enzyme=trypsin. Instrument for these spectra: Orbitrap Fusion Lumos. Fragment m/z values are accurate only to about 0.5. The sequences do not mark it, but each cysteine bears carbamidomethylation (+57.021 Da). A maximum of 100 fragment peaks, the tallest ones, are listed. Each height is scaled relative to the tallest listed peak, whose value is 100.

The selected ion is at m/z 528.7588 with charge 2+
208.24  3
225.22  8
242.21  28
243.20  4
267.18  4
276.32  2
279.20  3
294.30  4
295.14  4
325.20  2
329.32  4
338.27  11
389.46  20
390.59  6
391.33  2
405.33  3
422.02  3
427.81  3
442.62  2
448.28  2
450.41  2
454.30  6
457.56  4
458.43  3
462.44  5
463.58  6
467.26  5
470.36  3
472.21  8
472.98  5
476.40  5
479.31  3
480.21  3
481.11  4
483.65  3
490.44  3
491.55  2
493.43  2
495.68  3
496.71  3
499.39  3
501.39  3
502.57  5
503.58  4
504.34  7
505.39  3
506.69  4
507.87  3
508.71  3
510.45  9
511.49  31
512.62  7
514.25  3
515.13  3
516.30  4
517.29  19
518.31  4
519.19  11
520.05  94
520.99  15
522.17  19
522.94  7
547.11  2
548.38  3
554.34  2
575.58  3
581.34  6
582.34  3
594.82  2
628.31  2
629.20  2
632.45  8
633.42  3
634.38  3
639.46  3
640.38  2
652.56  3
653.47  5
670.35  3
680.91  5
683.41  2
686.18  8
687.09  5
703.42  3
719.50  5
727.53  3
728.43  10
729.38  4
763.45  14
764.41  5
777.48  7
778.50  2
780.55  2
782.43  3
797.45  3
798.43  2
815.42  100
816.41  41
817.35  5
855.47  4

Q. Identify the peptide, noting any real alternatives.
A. LQSFNEYR
ID confidence: 99%

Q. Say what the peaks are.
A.
y6 815.42
precursor-H2O^2 520.05
y6 M+1 816.41
b2 242.21
y2 338.27
y5 728.43
b2-NH3 225.22
y4 581.34
y3 467.26
b4 476.40
y5 M+1 729.38
b3 329.32
y6-H2O 797.45